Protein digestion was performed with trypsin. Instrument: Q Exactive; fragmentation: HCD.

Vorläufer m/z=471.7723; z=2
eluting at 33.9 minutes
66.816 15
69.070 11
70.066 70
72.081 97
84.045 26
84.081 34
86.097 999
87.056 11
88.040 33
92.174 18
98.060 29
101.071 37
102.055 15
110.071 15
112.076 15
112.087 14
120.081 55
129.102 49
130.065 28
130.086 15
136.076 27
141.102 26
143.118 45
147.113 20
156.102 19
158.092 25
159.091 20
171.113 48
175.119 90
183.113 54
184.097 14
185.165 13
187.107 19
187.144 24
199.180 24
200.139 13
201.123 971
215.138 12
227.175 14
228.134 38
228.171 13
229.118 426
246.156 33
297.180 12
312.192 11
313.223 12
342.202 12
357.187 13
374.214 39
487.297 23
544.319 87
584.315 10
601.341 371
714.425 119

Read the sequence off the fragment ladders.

The neutral mass is 941.530 Da for the 2+ precursor at m/z 471.7723.

Start at 19.018 (water plus a proton) and follow the y series from the C-terminus:
y1 175.119: +156.101 = R
y2 246.156: +71.037 = A
y3 374.214: +128.058 = Q
y4 487.297: +113.083 = L/I
y5 544.319: +57.022 = G
y6 601.341: +57.022 = G
y7 714.425: +113.084 = L/I
MH+ minus the last y ion: 228.11 = a gap, perhaps D + L/I, or E + V, or M + P

Beginning at a proton (1.007), read the b ions from the N-terminus:
b2 229.118: +228.111 = a gap, perhaps D + L/I, or E + V, or M + P
b3 342.202: +113.084 = L/I

These singly charged ions give only part of the sequence: [228.111 Da]LGGLQAR. Each L may be isoleucine.

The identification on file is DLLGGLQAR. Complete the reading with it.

The gap of 228.111 is DL, calculated 228.111.
The peptide's calculated mass is 941.529 Da.

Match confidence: 99%
Fragment annotation: 86.097 immonium L/I, 201.123 a2, 229.118 b2, 601.341 y6, 714.425 y7, 175.119 y1, 544.319 y5, 171.113 int(LG), 143.118 int(LG-CO), 374.214 y3, 228.134 int(LGG), 101.071 immonium Q, 88.040 a1, 246.156 y2, 84.045 immonium Q-NH3, 158.092 y1-NH3, 199.180 int(LL-CO), 487.297 y4, 227.175 int(LL), 112.087 immonium R-NH3, 357.187 y3-NH3, 342.202 b3, 584.315 y6-NH3